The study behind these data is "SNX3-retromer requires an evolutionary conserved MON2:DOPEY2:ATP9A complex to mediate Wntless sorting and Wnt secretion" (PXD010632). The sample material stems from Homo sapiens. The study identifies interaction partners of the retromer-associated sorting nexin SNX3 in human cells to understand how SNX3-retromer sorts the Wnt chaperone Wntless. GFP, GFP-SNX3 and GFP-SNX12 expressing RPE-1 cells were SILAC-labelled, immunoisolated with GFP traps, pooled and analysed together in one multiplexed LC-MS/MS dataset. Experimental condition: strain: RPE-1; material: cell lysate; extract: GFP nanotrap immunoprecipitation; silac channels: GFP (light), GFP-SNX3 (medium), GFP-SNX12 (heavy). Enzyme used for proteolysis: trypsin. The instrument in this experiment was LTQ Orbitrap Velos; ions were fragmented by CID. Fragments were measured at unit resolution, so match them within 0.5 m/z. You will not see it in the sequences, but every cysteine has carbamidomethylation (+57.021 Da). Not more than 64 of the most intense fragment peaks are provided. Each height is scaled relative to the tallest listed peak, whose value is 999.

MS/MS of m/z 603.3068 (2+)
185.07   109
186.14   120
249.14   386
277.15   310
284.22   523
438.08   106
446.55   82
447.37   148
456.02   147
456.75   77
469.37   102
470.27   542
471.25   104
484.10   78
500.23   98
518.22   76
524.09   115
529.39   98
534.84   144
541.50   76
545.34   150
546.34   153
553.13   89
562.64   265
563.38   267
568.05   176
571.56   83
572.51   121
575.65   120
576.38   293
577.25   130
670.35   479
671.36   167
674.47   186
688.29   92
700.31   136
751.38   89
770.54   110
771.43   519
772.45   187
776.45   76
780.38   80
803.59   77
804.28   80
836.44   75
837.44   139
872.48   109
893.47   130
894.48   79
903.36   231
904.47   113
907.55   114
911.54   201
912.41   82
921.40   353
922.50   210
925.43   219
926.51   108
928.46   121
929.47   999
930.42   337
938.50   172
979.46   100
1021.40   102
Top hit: FEGTTSLGEVR(+10) (prob. 99%)
Modifications: a heavy SILAC label on R11 | Bonds covered: 7 of 10 | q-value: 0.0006 | Protein: Vacuolar protein sorting-associated protein 26B (VPS26B, Q4G0F5) | Location: 314-324 | Measured neutral mass: 1204.599 Da | Stretches of unproven order: F1-E2, S6-L7, G8-E9
Assigned peaks:
185.07,y(1)
249.14,a(2)
277.15,b(2)
284.22,y(2)
470.27,y(4)
471.25,y(4) 13C
518.22,b(5)-H2O
670.35,y(6)
671.36,y(6) 13C
771.43,y(7)
772.45,y(7) 13C
776.45,b(8)-NH3
872.48,y(8)
911.54,y(9)-H2O
912.41,y(9)-H2O 13C
929.47,y(9)
930.42,y(9) 13C
1021.40,b(10)